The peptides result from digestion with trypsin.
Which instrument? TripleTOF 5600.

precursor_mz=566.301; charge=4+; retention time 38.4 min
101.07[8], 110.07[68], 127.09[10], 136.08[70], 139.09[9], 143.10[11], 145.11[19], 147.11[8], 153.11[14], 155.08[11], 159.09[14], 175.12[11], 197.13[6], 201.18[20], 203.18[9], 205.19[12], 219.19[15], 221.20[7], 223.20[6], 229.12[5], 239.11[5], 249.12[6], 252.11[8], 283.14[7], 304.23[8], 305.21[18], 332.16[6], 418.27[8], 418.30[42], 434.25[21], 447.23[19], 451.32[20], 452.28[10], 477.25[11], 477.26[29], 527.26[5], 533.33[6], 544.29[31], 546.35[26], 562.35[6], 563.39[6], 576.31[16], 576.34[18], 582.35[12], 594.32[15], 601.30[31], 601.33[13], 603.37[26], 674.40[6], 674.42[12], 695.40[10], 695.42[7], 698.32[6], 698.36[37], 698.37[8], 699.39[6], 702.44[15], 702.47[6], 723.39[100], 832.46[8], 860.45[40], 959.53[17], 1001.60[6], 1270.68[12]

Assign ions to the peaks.
Imm-Q = 101.07 | Imm-H = 110.07 | internal PG-CO = 127.09 | Imm-Y = 136.08 | internal PG = 155.08 | y1 = 175.12 | internal PGQ = 283.14 | y4 = 447.23 | b2 = 477.26 | y5-NH3 = 527.26 | y5 = 544.29 | b3 = 576.34 | b8(2+) = 594.32 | y7 = 698.36 | b4 = 723.39 | a5 = 832.46 | b5 = 860.45 | b6 = 959.53 | b9-H2O = 1270.68

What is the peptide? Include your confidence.
(+304.21)-GDVFHVLDTLYPGPGQSR (confidence 99%)